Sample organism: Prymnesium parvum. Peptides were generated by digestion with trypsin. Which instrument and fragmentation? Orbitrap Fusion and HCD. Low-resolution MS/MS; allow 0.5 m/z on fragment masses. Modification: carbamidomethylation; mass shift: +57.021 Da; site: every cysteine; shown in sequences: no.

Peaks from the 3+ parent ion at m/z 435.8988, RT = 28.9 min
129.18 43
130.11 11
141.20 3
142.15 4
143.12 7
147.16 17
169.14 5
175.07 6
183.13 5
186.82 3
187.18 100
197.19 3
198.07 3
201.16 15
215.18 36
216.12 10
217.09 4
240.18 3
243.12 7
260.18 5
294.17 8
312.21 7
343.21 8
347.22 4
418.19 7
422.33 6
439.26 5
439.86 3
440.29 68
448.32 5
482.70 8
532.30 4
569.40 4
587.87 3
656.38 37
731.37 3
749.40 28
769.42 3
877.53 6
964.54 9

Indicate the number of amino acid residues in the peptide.
A total of 12 residues.

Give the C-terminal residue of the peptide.
Lysine (K)

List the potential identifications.
LEVSKGEDSTLK
Probability correct: 0.99

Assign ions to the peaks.
147.16: y1; 260.18: y2; 448.32: y4; 749.40: y7; 877.53: y8; 439.26: y8^2; 964.54: y9; 482.70: y9^2; 532.30: y10^2; 243.12: b2; 129.18: y1-18; 343.21: y3-18; 731.37: y7-18; 587.87: y11-18^2; 215.18: a2

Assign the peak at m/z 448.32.
The peak at m/z 448.32 is the ion y4, which here means the last 4 residues (STLK), charge 1+.

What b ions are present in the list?
b2.